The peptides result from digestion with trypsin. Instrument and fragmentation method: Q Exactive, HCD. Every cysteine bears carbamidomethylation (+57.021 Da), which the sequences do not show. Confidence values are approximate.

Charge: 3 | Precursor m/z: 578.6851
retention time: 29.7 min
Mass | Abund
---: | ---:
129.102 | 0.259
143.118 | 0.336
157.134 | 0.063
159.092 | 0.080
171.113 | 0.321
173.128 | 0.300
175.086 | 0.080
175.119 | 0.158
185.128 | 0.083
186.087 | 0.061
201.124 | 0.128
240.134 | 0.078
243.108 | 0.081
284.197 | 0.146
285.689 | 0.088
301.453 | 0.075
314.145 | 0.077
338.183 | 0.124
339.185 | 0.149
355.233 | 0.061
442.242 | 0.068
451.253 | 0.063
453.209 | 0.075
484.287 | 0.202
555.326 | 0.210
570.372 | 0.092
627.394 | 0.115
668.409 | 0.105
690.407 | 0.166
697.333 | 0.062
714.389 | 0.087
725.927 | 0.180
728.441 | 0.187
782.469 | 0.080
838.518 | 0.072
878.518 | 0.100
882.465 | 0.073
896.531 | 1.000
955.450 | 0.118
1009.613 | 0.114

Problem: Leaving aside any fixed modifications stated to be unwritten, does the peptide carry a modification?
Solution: No, there is none to report.

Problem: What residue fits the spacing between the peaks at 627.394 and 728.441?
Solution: The gap amounts to 101.047; the matching residue is threonine (T) at residue mass 101.048.

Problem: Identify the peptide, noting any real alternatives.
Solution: AVIAGGQKLPATGPAVKR
Confidence: 99%

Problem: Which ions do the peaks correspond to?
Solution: 143.118 [a2] | 157.134 [int. IA-CO] | 171.113 [b2] | 175.119 [y1] | 185.128 [int. IA] | 186.087 [int. GQ] | 243.108 [int. GGQ] | 284.197 [b3] | 285.689 [y5^2] | 314.145 [int. AGGQ] | 355.233 [b4] | 484.287 [y15^3] | 570.372 [y5] | 627.394 [y6] | 690.407 [y14^2] | 725.927 [y15^2] | 728.441 [y7] | 782.469 [y16^2] | 838.518 [b9] | 878.518 [y9-H2O] | 896.531 [y9] | 1009.613 [y10]